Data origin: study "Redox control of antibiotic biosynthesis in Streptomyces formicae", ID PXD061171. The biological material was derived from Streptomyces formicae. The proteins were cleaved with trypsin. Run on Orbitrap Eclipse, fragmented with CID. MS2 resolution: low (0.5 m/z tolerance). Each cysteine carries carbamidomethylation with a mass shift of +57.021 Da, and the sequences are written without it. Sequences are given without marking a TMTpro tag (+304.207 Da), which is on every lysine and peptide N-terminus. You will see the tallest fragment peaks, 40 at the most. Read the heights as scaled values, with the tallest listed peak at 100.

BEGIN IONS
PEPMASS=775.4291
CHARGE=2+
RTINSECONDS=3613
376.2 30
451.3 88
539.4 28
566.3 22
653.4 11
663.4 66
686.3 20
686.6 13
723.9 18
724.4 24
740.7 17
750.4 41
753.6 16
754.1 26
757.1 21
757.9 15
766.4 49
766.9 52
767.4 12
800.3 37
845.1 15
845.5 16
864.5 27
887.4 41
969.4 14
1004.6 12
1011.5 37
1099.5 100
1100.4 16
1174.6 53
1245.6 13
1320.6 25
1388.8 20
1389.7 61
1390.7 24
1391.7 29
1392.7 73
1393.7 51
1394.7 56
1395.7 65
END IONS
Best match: AYFNSPDK
Confidence: 99%
Competing matches: n/a
Modifications: only the fixed ones
Molecular formula: C59[13C]14H110N12[15N]4O20
Monoisotopic mass: 1548.8433 Da
Precursor error: +0.2 ppm
Intensity explained: 49%
Backbone bonds with an ion: 7 of 7
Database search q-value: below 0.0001
Source protein: Oligoribonuclease (orn, A0A291Q897)
Location: 145-152
Species: Streptomyces formicae
Neutral mass: 1548.844 Da
Order not shown by the fragments: none
Peaks accounted for: 376.2 is b1, 451.3 is y1, 539.4 is b2, 566.3 is y2, 663.4 is y3, 686.3 is b3, 750.4 is y4, 766.9 is prec-H2O^2, 800.3 is b4, 864.5 is y5, 887.4 is b5, 1011.5 is y6, 1099.5 is b7, 1100.4 is b7 M+1, 1174.6 is y7